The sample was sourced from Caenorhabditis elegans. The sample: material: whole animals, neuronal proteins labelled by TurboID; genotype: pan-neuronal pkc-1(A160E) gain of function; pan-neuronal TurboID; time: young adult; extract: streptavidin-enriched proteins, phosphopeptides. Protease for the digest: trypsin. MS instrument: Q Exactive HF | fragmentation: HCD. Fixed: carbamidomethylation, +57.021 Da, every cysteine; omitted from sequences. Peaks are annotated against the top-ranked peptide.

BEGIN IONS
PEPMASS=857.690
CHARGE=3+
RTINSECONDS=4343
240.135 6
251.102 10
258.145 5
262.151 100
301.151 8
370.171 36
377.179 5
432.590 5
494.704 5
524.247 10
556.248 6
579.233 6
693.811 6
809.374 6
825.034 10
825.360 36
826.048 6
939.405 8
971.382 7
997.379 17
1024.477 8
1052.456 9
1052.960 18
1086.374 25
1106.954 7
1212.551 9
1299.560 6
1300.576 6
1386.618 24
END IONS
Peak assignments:
y(2): 262.151
y(3): 377.179
y(4): 524.247
y(8): 1024.477
y(9) 2+: 556.248
y(10): 1212.551
y(11): 1299.560
y(12): 1386.618
y(12) 2+: 693.811
y(16) 2+: 939.405
y(18) 2+: 1052.456
b(3): 301.151
b(9): 1086.374
b(4)-H3PO4: 370.171
b(9)-H3PO4 2+: 494.704
prec-H3PO4 3+: 825.034
internal EK-H2O: 240.135
internal EK: 258.145
y(18) 2+ M+1: 1052.960
Peptide call: KGDS(ph)PEYNDVSSTSNEEKFDSR
ID confidence: 99%
Close rivals: nothing close
PTMs: phosphorylation on S4
Share of listed intensity explained: 74%
Order taken from the database: K1-D3, P5-E6, Y7-D9, N15-K18, S21-R22